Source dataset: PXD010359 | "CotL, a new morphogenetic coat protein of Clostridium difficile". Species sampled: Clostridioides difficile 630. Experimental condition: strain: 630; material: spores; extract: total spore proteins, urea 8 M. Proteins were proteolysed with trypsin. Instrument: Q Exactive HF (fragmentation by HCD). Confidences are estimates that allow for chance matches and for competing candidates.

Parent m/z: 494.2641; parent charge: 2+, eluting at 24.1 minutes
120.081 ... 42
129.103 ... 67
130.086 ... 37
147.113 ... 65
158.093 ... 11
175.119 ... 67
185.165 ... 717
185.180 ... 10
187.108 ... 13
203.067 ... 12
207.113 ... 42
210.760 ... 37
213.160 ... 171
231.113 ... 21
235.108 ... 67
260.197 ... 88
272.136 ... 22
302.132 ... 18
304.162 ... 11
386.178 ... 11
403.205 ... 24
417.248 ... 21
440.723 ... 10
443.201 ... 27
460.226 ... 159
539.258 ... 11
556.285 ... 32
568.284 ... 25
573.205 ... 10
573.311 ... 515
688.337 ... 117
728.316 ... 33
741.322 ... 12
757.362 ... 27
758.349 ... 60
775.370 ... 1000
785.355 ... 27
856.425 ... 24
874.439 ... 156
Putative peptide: IVSDLGNNR, near certain, 99%
PTMs: none | Calculated monoisotopic mass: 986.5145 Da | Explained intensity: 83% | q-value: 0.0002 | From protein: Transcriptional regulator, TPR family (CD630_36680, Q181S0) | Protein positions: 384-392 | Species: Clostridioides difficile | Measured neutral mass: 986.514 Da | Order not shown by the fragments: none
Peaks accounted for:
158.093  y1-NH3
175.119  y1
185.165  a2
187.108  int(VS)
203.067  int(SD)
213.160  b2
272.136  y2-NH3
302.132  int(VSD)
386.178  y3-NH3
403.205  y3
443.201  y4-NH3
460.226  y4
556.285  y5-NH3
573.311  y5
688.337  y6
757.362  y7-H2O
758.349  y7-NH3
775.370  y7
856.425  y8-H2O
874.439  y8